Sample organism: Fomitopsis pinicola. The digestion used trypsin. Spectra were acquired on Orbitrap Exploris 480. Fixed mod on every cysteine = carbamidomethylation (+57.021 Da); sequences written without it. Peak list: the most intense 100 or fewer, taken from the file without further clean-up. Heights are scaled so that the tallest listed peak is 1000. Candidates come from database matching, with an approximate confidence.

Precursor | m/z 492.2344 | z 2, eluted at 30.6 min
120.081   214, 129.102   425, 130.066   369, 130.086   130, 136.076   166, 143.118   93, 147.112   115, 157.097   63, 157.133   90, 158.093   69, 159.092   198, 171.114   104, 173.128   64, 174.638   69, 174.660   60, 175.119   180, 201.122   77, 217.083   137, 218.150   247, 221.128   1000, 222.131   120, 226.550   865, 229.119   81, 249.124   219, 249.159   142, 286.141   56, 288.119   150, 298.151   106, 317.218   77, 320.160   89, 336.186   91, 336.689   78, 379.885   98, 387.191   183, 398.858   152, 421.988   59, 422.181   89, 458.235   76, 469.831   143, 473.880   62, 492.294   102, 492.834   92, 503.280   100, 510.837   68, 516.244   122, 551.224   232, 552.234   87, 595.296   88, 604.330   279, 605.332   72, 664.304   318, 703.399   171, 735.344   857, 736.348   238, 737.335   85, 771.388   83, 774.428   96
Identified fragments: 120.081 = imm. F; 158.093 = y1-NH3; 175.119 = y1; 221.128 = a2; 222.131 = a2 isotope; 249.124 = b2; 320.160 = b3; 422.181 = y3; 551.224 = y4; 664.304 = y5; 735.344 = y6; 736.348 = y6 isotope
Putative peptide: TFAIECSR [99%]
Mods: only the fixed ones | Elemental formula: C41H66N12O14S | Backbone bonds with an ion: 5 of 7 | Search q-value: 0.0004 | Measured neutral mass: 982.454 Da | Residues whose order the peaks leave open: T1-F2, C6-S7
Further peaks fit a co-eluting peptide: VGNKNWAVTDAVAK (3+, m/z 491.60): 147.112 = y1; 157.097 = b2; 218.150 = y2; 317.218 = y3; 503.280 = y5; 604.330 = y6; 703.399 = y7